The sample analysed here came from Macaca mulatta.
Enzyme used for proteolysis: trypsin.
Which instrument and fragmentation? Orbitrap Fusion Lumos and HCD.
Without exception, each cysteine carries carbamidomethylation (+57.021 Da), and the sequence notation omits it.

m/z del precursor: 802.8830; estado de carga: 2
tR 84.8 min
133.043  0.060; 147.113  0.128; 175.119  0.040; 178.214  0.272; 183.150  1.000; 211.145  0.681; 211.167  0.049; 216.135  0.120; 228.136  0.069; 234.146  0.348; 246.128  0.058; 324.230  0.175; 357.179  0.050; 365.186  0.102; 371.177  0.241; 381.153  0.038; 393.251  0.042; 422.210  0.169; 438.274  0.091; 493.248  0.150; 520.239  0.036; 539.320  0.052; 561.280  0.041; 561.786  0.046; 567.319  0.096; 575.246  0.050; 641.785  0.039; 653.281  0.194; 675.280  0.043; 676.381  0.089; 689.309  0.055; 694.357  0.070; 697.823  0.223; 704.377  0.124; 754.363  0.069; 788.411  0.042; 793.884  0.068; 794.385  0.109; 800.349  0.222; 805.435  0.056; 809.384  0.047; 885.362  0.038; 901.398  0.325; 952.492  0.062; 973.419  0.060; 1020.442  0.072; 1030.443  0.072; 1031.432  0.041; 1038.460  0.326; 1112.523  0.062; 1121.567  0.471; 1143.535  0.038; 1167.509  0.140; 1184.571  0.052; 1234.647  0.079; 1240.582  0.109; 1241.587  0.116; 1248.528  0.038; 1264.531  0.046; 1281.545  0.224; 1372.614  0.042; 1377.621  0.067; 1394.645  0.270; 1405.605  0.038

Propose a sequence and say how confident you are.
  PILNEHTFCAGMSK: almost certain

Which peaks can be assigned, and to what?
- y1, 147.113
- y2, 234.146
- y3, 365.186
- y4, 422.210
- y5, 493.248
- y6, 653.281
- y7, 800.349
- y8, 901.398
- y9, 1038.460
- y10, 1167.509
- y11, 1281.545
- y12, 1394.645
- y12++, 697.823
- y13++, 754.363
- b2, 211.145
- b3, 324.230
- b4, 438.274
- b5, 567.319
- b6, 704.377
- b7, 805.435
- b8, 952.492
- b9, 1112.523
- b11, 1240.582
- y2-H2O, 216.135
- y9-H2O, 1020.442
- y10-H2O++, 575.246
- y11-NH3, 1264.531
- y12-NH3, 1377.621
- y12-NH3++, 689.309
- b7-NH3, 788.411
- a2, 183.150
- a5, 539.320
- a6, 676.381
- precursor-H2O++, 793.884
- precursor-NH3++, 794.385
- int. LN, 228.136
- int. LNE, 357.179
- int. NEH, 381.153
- imm(C(cam)), 133.043
- b11 13C, 1241.587

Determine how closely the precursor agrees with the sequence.
The calculated m/z equals 802.8816; accordingly, the error equals +1.7 ppm.

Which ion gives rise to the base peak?
The identity of the m/z 183.150 peak is a2: the first 2 residues (PI), charge 1+, minus CO.